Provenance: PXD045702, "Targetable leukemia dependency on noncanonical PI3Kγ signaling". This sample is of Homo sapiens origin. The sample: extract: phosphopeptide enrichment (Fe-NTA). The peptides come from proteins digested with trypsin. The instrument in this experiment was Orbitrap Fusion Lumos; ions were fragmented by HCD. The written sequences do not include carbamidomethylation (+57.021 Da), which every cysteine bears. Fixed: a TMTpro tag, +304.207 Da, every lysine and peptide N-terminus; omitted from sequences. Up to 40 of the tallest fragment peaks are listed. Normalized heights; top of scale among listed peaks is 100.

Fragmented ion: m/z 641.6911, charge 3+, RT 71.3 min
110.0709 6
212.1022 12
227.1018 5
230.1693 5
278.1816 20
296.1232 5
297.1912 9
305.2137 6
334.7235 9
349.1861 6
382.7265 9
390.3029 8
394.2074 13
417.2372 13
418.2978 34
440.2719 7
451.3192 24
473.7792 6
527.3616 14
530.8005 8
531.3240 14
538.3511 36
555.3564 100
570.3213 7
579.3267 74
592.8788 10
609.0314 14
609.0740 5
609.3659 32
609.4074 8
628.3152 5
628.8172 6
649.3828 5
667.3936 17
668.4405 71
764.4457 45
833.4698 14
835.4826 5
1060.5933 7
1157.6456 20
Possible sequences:
1) IHIPGGLS[+79.9663]PESK (99%)
Mods: phosphorylation on S8
Chemical formula: C71[13C]14H142N17[15N]4O26P
Error: -0.5 ppm
Explained intensity: 85%
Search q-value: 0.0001
Taxon: Homo sapiens
Neutral mass: 1922.051 Da
Explained peaks:
110.0709 → imm(H)
212.1022 → int(PGG)
227.1018 → int(PE)
278.1816 → b2(2+)
305.2137 → intact tag
334.7235 → b3(2+)
382.7265 → y4(2+)
390.3029 → a1
417.2372 → y5-H3PO4(2+)
418.2978 → b1
440.2719 → b6(2+)
451.3192 → y1
473.7792 → y6-H3PO4(2+)
527.3616 → a2
530.8005 → y8-H3PO4(2+)
531.3240 → b8-H3PO4(2+)
538.3511 → y2
555.3564 → b2
579.3267 → y9-H3PO4(2+)
609.0314 → p-H3PO4(3+)
628.3152 → y9(2+)
628.8172 → y9(2+)+i
649.3828 → y3-H2O
667.3936 → y3
668.4405 → b3
764.4457 → y4
833.4698 → y5-H3PO4
1060.5933 → y8-H3PO4
1157.6456 → y9-H3PO4